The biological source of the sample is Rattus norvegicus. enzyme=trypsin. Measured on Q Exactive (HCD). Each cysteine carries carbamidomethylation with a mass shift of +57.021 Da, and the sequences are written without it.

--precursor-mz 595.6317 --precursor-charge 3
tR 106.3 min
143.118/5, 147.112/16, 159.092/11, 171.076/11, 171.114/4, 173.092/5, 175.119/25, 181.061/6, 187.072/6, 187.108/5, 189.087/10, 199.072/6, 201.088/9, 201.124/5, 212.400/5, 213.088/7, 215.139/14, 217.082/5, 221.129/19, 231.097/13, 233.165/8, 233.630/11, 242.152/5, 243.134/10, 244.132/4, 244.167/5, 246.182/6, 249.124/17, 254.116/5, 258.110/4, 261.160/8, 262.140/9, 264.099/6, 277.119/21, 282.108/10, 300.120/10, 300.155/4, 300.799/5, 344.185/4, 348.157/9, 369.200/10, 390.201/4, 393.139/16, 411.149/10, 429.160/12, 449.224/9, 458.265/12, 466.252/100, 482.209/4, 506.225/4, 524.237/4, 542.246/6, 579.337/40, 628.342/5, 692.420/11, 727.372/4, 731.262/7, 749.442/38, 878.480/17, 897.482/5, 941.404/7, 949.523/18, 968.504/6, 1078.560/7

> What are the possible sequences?
1. ESTELFEAEGILPGHR (prob. 0.99)

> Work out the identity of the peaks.
143.12 int GI-CO, 171.11 int GI, 173.09 int EA-CO, 175.12 y1, 187.07 int EG, 189.09 a2, 199.07 b2-H2O, 201.09 int EA, 213.09 int TE-H2O, 215.14 int EL-CO, 217.08 b2, 231.10 int TE, 233.17 int LF-CO, 233.63 y4++, 243.13 int EL, 249.12 int FE-CO, 258.11 int AEG, 261.16 int LF, 277.12 int FE, 300.12 b3-H2O, 300.16 int EGI, 348.16 int FEA, 369.20 y3, 390.20 int ELF, 429.16 b4-H2O, 449.22 y4-NH3, 466.25 y4, 542.25 b5-H2O, 579.34 y5, 692.42 y6, 749.44 y7, 878.48 y8, 949.52 y9, 1078.56 y10

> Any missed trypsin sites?
None.

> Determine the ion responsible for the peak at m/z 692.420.
At m/z 692.420 the ion is y6, which denotes the last 6 residues (ILPGHR), charge 1+.